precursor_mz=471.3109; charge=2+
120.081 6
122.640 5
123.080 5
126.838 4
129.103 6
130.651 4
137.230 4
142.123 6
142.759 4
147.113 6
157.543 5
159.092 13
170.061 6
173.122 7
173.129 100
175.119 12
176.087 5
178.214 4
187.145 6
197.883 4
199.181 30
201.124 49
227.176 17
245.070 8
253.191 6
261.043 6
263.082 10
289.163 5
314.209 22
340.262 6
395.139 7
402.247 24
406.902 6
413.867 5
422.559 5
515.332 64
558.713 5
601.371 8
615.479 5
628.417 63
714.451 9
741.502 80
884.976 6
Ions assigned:
mz,ion
175.119,y1 +R
515.332,y4 +NIL
628.417,y5 +L
741.502,y6 +I
201.124,b2 +SL
314.209,b3 +I
173.129,a2
199.181,internal LI-CO
227.176,internal LI
340.262,internal LIL
Likeliest peptide: SLILNILR
How sure: 90%
Could also be: none
Modified residues: none
Molecular formula: C43H80N12O11
Calculated mass: 940.6070 Da
Precursor error: +0.3 ppm
Explained intensity: 68%
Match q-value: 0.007
Organism: Homo sapiens
Measured neutral mass: 940.607 Da

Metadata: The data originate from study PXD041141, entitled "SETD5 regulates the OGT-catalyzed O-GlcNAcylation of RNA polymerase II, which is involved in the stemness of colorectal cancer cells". Sample from Homo sapiens. Sample details: strain: HEK293T; material: cells, anti-FLAG immunoprecipitate (SETD5 gel band); genotype: Flag-SETD5 and OGT overexpression; treatment: Thiamet-G (OGA inhibitor); extract: anti-FLAG immunoprecipitation, in-gel tryptic digest. The proteins underwent trypsin digestion. Instrument used: Orbitrap Fusion Lumos. Fragmentation used: HCD.